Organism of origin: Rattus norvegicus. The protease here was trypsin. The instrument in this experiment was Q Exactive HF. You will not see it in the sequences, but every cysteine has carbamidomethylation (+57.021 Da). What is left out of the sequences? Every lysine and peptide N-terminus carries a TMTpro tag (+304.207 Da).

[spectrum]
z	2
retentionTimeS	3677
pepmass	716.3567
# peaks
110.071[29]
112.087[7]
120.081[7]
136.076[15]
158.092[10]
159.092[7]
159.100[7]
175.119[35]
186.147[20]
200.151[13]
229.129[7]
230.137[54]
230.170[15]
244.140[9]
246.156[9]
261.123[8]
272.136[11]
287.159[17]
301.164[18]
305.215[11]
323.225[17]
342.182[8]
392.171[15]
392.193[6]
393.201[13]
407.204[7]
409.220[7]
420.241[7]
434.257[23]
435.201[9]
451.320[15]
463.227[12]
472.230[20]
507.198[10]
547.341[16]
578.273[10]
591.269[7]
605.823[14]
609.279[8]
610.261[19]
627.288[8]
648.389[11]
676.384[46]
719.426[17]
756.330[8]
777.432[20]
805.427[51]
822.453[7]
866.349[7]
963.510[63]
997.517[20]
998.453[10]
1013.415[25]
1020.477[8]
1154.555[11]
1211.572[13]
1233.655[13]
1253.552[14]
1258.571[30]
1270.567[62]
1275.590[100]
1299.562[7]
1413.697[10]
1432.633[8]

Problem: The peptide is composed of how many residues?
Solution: Residues: 8.

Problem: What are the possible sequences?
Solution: ELEEW[Dioxidation]YAR, 0.90

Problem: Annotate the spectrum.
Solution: 175.119 is y1, 246.156 is y2, 409.220 is y3, 627.288 is y4, 756.330 is y5, 998.453 is y7, 434.257 is b1, 547.341 is b2, 676.384 is b3, 805.427 is b4, 158.092 is y1-NH3, 229.129 is y2-NH3, 392.193 is y3-NH3, 609.279 is y4-H2O, 610.261 is y4-NH3, 648.389 is a3, 777.432 is a4, 112.087 is imm R-NH3, 136.076 is imm Y, 159.092 is imm W, 305.215 is cleaved tag

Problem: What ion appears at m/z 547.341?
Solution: Ion: b2. m/z: 547.341. Corresponds to the first 2 residues (EL), charge 1+.